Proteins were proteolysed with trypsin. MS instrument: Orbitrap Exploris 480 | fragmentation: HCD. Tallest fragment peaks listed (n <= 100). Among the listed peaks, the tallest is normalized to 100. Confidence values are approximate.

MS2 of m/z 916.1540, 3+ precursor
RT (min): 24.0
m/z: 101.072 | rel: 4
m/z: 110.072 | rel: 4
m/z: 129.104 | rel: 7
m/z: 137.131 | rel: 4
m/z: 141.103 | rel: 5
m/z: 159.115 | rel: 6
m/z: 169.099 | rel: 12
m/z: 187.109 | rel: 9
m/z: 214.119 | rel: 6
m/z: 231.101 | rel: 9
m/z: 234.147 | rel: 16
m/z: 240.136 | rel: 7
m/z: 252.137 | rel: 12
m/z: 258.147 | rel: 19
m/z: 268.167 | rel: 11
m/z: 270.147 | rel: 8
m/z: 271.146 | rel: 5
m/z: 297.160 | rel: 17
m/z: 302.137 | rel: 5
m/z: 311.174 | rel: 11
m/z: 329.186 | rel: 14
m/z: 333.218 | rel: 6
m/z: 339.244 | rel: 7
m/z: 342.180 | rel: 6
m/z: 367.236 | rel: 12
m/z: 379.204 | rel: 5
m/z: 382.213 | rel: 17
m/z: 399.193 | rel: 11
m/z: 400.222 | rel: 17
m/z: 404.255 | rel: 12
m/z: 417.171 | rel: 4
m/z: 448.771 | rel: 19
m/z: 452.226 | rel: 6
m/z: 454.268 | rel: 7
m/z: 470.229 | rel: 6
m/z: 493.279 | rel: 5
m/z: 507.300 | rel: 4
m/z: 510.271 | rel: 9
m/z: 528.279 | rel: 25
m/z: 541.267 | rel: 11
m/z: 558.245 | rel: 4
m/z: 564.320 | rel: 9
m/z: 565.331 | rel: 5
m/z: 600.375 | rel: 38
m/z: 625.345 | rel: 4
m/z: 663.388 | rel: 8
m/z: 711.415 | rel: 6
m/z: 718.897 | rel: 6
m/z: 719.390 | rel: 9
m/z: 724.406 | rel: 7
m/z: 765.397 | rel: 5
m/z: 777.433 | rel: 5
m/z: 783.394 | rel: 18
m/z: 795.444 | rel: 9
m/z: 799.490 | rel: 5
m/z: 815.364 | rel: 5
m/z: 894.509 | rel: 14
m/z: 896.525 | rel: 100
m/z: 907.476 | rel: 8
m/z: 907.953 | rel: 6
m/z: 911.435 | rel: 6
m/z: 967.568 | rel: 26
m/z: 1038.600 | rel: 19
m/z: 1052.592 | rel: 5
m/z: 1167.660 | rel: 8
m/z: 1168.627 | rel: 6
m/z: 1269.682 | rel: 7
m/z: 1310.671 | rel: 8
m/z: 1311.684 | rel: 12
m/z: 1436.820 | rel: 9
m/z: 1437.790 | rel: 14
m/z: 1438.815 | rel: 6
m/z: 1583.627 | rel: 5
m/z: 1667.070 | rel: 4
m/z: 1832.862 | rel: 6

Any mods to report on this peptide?
No, none to report.

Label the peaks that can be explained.
234.15 y2 | 333.22 y3 | 404.26 y4 | 600.38 y6 | 896.53 y9 | 448.77 y9²⁺ | 967.57 y10 | 1038.60 y11 | 1167.66 y12 | 718.90 y15²⁺ | 187.11 b2 | 258.15 b3 | 329.19 b4 | 400.22 b5 | 528.28 b6 | 625.35 b7 | 724.41 b8 | 795.44 b9 | 894.51 b10 | 1052.59 b12 | 1310.67 b14 | 129.10 y1-H2O | 711.42 y7-NH3 | 169.10 b2-H2O | 240.14 b3-H2O | 311.17 b4-H2O | 382.21 b5-H2O | 510.27 b6-H2O | 777.43 b9-H2O | 159.12 a2 | 214.12 int. AAA | 231.10 int. TE | 252.14 int. PAT-H2O | 268.17 int. PVA | 270.15 int. PAT | 297.16 int. AQP | 302.14 int. ATE | 342.18 int. AAAQ | 367.24 int. PVAV | 399.19 int. EPAT | 454.27 int. PVAVS | 470.23 int. PATEA | 493.28 int. PAQPV | 541.27 int. PATEAA | 564.32 int. PAQPVA | 101.07 immonium Q | 1311.68 b14 iso1

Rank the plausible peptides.
SVAAAQPVAVSAEEPATEAAPAQPVAVSK
Confidence: very high, 99%

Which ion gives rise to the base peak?
m/z 896.525 = y9; the last 9 residues (PAQPVAVSK), charge 1+.

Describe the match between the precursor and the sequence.
Since the calculated m/z is 916.1468, the error works out to +7.9 ppm.

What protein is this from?
Fis family transcriptional regulator (C3Y92_12350, A0A4P6HPF9, Solidesulfovibrio carbinolicus), residues 193 to 221.

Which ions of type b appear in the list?
b2, b3, b4, b5, b6, b7, b8, b9, b10, b12 and b14.